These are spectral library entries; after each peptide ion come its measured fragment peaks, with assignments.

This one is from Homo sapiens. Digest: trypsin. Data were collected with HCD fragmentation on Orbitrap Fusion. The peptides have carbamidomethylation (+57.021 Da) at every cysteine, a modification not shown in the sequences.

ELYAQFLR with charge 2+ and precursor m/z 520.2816
120.081	36	immonium F
129.102	9	?
136.076	61	immonium Y
147.112	6	?
148.048	10	?
148.057	12	?
148.080	7	?
149.044	13	?
163.112	21	?
168.057	7	?
169.134	25	?
173.450	10	?
175.119	27	y1
187.107	7	?
195.087	8	?
197.128	21	?
199.179	5	?
207.112	10	?
215.139	32	a2
221.642	9	?
233.164	10	?
235.108	6	?
243.133	7	b2
261.160	8	?
266.124	17	?
274.187	14	?
281.051	22	?
288.202	6	y2
299.061	33	?
345.975	10	?
360.026	7	?
365.191	10	?
388.187	10	b3-H2O
416.037	15	?
425.249	18	?
435.272	18	y3
442.277	57	?
476.919	16	?
479.235	15	?
499.011	5	?
502.280	9	?
541.340	8	?
543.286	19	?
546.305	8	y4-NH3
547.299	5	?
563.332	27	y4
564.329	15	?
566.284	9	?
575.302	7	?
592.323	39	?
617.346	6	y5-NH3
634.369	57	y5
638.399	100	?
660.337	6	?
674.336	8	?
715.388	15	?
737.469	10	?
773.419	11	?
779.383	9	?
784.420	7	?
797.428	61	y6
820.438	26	?
821.428	6	?
852.494	16	?
Conf.: 0.99

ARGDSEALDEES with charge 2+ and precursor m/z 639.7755
129.102	14	?
142.588	5	?
146.933	6	?
159.112	19	?
160.300	6	?
181.032	7	?
199.071	8	?
203.456	6	?
217.081	29	y2-H2O
229.118	11	int. LD
241.082	12	int. EE-H2O
245.076	20	int. DE
255.143	8	?
259.092	15	int. EE
372.944	87	?
386.208	9	?
400.192	14	b4
446.277	11	?
474.267	8	?
530.328	19	?
573.336	10	?
616.269	31	b6
659.314	9	a7
687.305	81	b7
704.374	11	?
772.394	36	a8
800.391	73	b8
805.427	13	?
828.416	11	?
884.395	8	?
892.451	15	?
915.419	100	b9
979.489	13	?
1016.455	10	?
1044.456	45	b10
1093.527	14	?
Conf.: 0.99

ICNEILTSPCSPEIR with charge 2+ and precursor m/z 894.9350
131.117	6	?
133.043	6	immonium C(cam)
173.427	19	?
175.120	9	y1
199.179	5	?
244.092	14	int. NE
268.165	6	?
274.123	18	b2
275.081	10	int. CN
288.204	10	y2
341.953	5	?
357.177	15	int. NEI
388.168	8	b3
404.124	35	int. CNE
458.296	13	?
470.260	6	int. NEIL
472.183	12	?
499.195	6	b4-H2O
500.181	7	b4-NH3
514.298	15	y4
517.209	60	b4
565.307	6	?
585.276	8	?
601.331	10	y5
602.303	11	?
630.291	18	b5
668.441	9	?
858.414	94	y7
936.459	5	?
945.447	83	y8
946.434	23	?
974.423	8	?
1046.494	98	y9
1075.462	10	?
1115.526	7	?
1141.578	9	y10-H2O
1159.578	100	y10
1272.660	28	y11
1367.741	6	?
1401.714	11	y12
1515.747	16	y13
Conf.: 0.99

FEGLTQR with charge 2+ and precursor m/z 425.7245
120.081	94	immonium F
129.102	14	?
130.064	3	?
130.087	6	?
132.080	3	?
136.075	4	?
143.117	2	int. GL-CO
147.113	10	?
157.133	4	?
158.092	3	y1-NH3
159.091	5	?
167.080	4	?
169.133	2	?
170.060	2	?
171.112	3	int. GL
173.128	4	?
173.450	3	?
175.119	18	y1
186.091	9	?
195.076	7	?
197.128	2	?
212.020	4	?
218.149	5	?
226.118	3	?
230.113	3	int. TQ
235.118	2	?
243.133	4	?
246.123	4	?
249.124	36	a2
254.149	2	?
259.074	7	?
261.156	3	?
261.194	3	?
277.117	10	b2
286.151	8	y2-NH3
303.176	4	y2
331.233	5	?
334.139	5	b3
336.933	2	?
356.218	3	?
365.180	2	?
372.157	3	?
387.196	6	y3-NH3
394.220	2	?
404.226	15	y3
408.223	3	?
446.235	2	?
460.276	4	?
462.268	4	?
490.273	3	?
517.308	5	y4
519.253	3	?
530.306	3	?
556.321	4	y5-H2O
557.306	4	y5-NH3
573.358	5	?
574.331	100	y5
577.299	10	?
578.294	2	?
601.331	4	?
666.322	6	?
685.362	7	y6-H2O
703.374	35	y6
713.355	2	?
Conf.: 0.99

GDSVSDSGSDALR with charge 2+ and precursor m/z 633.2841
127.050	2	?
127.956	2	?
129.102	3	?
136.075	4	?
141.101	3	?
147.114	2	?
159.113	11	int. SV-CO
173.056	5	b2
173.404	2	?
173.424	10	?
173.456	7	?
173.479	2	?
175.119	13	y1
187.108	4	int. SV
187.942	3	?
192.101	3	?
242.077	14	b3-H2O
248.159	4	?
253.055	3	?
260.088	14	b3
298.134	3	?
313.152	12	?
319.200	3	?
331.162	3	?
341.146	7	b4-H2O
359.240	9	y3
371.173	3	?
458.298	10	?
474.269	4	y4
518.316	5	?
545.298	3	?
561.298	4	y5
618.322	17	y6
705.352	38	y7
710.386	5	?
777.388	7	?
815.203	3	?
820.379	22	y8
889.399	8	y9-H2O
890.380	4	y9-NH3
907.412	100	y9
921.445	3	?
968.126	3	?
1006.483	4	y10
1007.458	3	?
Conf.: 0.99